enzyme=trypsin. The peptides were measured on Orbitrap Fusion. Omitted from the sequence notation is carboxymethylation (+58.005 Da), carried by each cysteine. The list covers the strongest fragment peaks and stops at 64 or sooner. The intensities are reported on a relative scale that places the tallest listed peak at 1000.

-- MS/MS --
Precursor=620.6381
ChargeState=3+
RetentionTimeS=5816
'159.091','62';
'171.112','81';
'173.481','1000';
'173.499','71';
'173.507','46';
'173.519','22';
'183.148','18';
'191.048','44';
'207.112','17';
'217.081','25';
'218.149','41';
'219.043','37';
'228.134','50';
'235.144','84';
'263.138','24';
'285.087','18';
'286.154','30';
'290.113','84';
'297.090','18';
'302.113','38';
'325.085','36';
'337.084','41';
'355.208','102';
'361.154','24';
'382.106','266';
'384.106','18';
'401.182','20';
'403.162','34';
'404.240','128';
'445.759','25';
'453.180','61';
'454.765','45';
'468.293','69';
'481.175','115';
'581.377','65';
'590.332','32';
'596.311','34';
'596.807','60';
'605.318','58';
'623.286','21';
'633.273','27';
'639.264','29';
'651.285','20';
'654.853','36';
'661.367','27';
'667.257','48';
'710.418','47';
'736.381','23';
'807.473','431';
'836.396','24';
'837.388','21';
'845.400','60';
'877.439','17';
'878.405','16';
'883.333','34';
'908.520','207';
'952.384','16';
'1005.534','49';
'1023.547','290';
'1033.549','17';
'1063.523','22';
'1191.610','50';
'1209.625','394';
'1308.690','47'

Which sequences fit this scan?
1. GIGCYVWDTPEILHAK (prob. 0.99)

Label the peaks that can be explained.
159.091 is imm. W, 171.112 is b2, 191.048 is internal-GC-CO, 217.081 is internal-DT, 218.149 is y2, 219.043 is internal-GC, 228.134 is b3, 235.144 is internal-YV-CO, 263.138 is internal-YV, 286.154 is internal-VW, 297.090 is internal-CY-CO, 302.113 is internal-WD, 325.085 is internal-CY, 355.208 is y3, 382.106 is internal-GCY, 401.182 is internal-VWD, 403.162 is internal-WDT, 404.240 is y7^2+, 445.759 is y8-H2O^2+, 454.765 is y8^2+, 468.293 is y4, 481.175 is internal-GCYV, 581.377 is y5, 590.332 is internal-PEILH, 596.311 is y10-H2O^2+, 596.807 is y10-NH3^2+, 605.318 is y10^2+, 623.286 is a6, 633.273 is b6-H2O, 651.285 is b6, 654.853 is y11^2+, 661.367 is internal-PEILHA, 710.418 is y6, 736.381 is y12^2+, 807.473 is y7, 836.396 is y14-H2O^2+, 845.400 is y14^2+, 908.520 is y8, 952.384 is b8, 1005.534 is y9-H2O, 1023.547 is y9, 1191.610 is y10-H2O, 1209.625 is y10, 1308.690 is y11

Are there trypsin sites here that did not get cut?
The peptide contains none.

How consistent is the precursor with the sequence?
Error +0.1 ppm vs. calculated m/z 620.6381.